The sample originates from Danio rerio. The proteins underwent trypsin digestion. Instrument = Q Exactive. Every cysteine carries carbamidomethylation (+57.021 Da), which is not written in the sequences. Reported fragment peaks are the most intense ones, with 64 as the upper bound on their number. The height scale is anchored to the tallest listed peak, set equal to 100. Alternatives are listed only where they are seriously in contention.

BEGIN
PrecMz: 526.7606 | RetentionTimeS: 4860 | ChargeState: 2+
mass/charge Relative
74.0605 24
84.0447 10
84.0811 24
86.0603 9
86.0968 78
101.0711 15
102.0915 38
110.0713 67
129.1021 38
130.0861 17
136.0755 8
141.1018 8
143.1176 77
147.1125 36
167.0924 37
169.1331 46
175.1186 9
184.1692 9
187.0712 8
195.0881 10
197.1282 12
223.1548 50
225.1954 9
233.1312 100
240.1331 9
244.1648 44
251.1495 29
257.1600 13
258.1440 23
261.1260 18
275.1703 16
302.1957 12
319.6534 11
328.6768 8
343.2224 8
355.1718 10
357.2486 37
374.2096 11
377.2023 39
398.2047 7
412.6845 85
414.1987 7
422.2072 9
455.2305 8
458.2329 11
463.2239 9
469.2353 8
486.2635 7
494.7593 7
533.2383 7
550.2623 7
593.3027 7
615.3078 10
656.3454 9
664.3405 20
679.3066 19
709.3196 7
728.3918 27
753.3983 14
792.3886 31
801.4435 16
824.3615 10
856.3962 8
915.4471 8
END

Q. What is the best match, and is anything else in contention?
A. M(ox)ILEQM(ox)QK
Match confidence: very strong, 99%

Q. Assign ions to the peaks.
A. 84.0447 Imm-E-H2O, 84.0811 Imm-K-NH3, 86.0968 Imm-L/I, 101.0711 Imm-Q, 129.1021 y1-H2O, 130.0861 y1-NH3, 147.1125 y1, 197.1282 b2-CH4SO, 233.1312 a2, 257.1600 y2-H2O, 258.1440 y2-NH3, 261.1260 b2, 275.1703 y2, 374.2096 b3, 422.2072 y3, 486.2635 y4-CH4SO, 494.7593 precursor-CH4SO²⁺, 533.2383 y4-NH3, 550.2623 y4, 615.3078 y5-CH4SO, 679.3066 y5, 728.3918 y6-CH4SO, 792.3886 y6

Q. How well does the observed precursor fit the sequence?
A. Theoretical m/z 526.7594; mass error +2.3 ppm.